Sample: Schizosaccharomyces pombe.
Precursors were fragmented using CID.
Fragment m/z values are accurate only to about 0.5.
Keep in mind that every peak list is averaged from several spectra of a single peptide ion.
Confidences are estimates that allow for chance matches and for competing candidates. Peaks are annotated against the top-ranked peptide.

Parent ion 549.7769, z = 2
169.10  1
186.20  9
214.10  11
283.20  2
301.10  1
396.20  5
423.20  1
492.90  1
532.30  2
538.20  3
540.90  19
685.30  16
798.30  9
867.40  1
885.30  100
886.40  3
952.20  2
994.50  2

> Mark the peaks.
423.20: y_3; 538.20: y_4; 685.30: y_5; 798.30: y_6; 885.30: y_7; 214.10: b_2; 301.10: b_3; 867.40: y_7-H2O; 283.20: b_3-H2O; 396.20: b_4-H2O; 186.20: a_2; 540.90: precursor-H2O++; 886.40: y_7 M+1

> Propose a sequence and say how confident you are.
#1 NVSIFDFEK - 0.99